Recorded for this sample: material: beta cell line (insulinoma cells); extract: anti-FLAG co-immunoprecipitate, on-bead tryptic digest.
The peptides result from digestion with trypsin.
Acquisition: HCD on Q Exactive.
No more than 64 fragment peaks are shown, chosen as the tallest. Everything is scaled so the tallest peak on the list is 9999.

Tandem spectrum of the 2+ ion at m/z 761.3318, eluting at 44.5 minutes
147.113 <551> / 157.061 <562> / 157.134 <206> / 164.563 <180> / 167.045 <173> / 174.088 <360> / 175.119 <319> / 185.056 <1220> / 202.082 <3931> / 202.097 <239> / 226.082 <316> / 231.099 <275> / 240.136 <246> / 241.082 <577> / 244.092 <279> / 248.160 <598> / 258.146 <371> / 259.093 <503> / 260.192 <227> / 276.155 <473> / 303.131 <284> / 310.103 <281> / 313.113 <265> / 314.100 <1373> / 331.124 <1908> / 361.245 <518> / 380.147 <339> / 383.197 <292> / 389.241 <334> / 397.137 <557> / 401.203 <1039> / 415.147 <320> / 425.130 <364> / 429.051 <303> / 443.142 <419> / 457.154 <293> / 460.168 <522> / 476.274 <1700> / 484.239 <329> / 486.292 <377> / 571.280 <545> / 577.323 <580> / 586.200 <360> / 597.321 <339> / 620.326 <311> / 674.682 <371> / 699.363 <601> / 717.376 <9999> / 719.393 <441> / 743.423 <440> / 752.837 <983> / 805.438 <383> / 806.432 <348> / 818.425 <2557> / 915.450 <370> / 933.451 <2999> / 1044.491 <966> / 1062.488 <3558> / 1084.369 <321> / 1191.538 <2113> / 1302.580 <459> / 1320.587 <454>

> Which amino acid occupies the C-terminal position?
Lysine (K)

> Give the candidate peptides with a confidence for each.
#1 SNEEEDTPGSSLEK	0.99

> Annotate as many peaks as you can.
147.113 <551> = y1 / 157.061 <562> = n/a / 157.134 <206> = n/a / 164.563 <180> = n/a / 167.045 <173> = n/a / 174.088 <360> = a2 / 175.119 <319> = n/a / 185.056 <1220> = b2-NH3 / 202.082 <3931> = b2 / 202.097 <239> = n/a / 226.082 <316> = internal NE-H2O / 231.099 <275> = internal EE-CO / 240.136 <246> = n/a / 241.082 <577> = internal EE-H2O / 244.092 <279> = internal NE / 248.160 <598> = n/a / 258.146 <371> = y2-H2O / 259.093 <503> = internal EE / 260.192 <227> = n/a / 276.155 <473> = y2 / 303.131 <284> = a3 / 310.103 <281> = n/a / 313.113 <265> = b3-H2O / 314.100 <1373> = b3-NH3 / 331.124 <1908> = b3 / 361.245 <518> = n/a / 380.147 <339> = n/a / 383.197 <292> = n/a / 389.241 <334> = y3 / 397.137 <557> = n/a / 401.203 <1039> = y8-NH3²⁺ / 415.147 <320> = n/a / 425.130 <364> = n/a / 429.051 <303> = n/a / 443.142 <419> = b4-NH3 / 457.154 <293> = n/a / 460.168 <522> = b4 / 476.274 <1700> = y4 / 484.239 <329> = n/a / 486.292 <377> = n/a / 571.280 <545> = n/a / 577.323 <580> = n/a / 586.200 <360> = n/a / 597.321 <339> = n/a / 620.326 <311> = y6 / 674.682 <371> = n/a / 699.363 <601> = y7-H2O / 717.376 <9999> = y7 / 719.393 <441> = n/a / 743.423 <440> = n/a / 752.837 <983> = n/a / 805.438 <383> = n/a / 806.432 <348> = n/a / 818.425 <2557> = y8 / 915.450 <370> = y9-H2O / 933.451 <2999> = y9 / 1044.491 <966> = y10-H2O / 1062.488 <3558> = y10 / 1084.369 <321> = n/a / 1191.538 <2113> = y11 / 1302.580 <459> = y12-H2O / 1320.587 <454> = y12

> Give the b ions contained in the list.
b2, b3 and b4.

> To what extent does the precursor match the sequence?
Taking 761.3312 as the calculated m/z, the error equals +0.8 ppm.